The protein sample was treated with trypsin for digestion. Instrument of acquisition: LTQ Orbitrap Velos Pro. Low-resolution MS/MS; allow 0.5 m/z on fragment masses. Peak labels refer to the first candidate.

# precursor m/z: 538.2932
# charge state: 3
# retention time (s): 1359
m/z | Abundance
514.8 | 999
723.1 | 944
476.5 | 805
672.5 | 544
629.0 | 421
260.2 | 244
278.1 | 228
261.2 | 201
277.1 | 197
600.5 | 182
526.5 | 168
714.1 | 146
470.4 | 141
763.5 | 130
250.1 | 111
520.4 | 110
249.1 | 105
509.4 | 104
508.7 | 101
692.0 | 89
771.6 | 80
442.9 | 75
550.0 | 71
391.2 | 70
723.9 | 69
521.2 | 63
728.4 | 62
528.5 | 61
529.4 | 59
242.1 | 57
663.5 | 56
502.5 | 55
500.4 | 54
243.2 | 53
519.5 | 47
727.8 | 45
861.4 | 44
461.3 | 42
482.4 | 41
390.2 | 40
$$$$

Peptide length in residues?
17 amino acid residues.

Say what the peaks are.
728.4 y8; 500.4 y10++ +DR; 550.0 y11++ +V; 600.5 y12++ +T; 629.0 y13++ +G; 672.5 y14++ +S; 723.1 y15++ +T; 771.6 y16++ +P; 514.8 y16+++; 520.4 b11++; 663.5 y14-H2O++; 714.1 y15-H2O++; 242.1 a3

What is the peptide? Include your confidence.
APTSGTVDRPGTVGLGK
Probability: 98%

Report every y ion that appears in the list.
y8, y10, y11, y12, y13, y14, y15 and y16.

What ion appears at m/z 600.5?
m/z 600.5: y12++, the last 12 residues (TVDRPGTVGLGK), charge 2+.

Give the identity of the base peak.
m/z 514.8 is labelled y16+++, which refers to the last 16 residues (PTSGTVDRPGTVGLGK), charge 3+.